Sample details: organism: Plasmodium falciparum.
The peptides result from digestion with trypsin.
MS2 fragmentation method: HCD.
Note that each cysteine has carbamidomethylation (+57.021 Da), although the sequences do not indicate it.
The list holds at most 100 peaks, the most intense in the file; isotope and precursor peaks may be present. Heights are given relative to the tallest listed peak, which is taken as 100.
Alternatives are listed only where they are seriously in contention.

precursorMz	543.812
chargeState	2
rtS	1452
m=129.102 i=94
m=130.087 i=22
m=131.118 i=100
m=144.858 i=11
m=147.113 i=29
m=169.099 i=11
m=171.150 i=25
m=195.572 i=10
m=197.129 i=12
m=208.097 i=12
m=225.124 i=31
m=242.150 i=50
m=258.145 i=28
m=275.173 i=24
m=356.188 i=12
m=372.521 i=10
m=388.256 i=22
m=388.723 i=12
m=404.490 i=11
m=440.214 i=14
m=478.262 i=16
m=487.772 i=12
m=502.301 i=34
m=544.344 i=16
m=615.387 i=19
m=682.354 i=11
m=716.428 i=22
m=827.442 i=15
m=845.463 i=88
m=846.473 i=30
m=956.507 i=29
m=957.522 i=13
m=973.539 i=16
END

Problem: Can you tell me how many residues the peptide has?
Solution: Residues: 9.

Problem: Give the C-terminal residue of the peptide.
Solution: That is lysine (K).

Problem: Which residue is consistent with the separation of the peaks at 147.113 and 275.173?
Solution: The step is 128.060; glutamine (Q) has residue mass 128.059 and matches it.

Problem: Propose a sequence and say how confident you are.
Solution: {"LQETINLQK": 0.99}

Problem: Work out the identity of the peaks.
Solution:
y1 147.113
y2 275.173
y3 388.256
y4 502.301
y5 615.387
y6 716.428
y7 845.463
y8 973.539
b2 242.150
y1-H2O 129.102
y1-NH3 130.087
y2-NH3 258.145
y8-NH3 956.507
y8-H2O++ 478.262
b2-NH3 225.124
b6-NH3 682.354
y7 isotope 846.473

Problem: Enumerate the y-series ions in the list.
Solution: y1, y2, y3, y4, y5, y6, y7 and y8.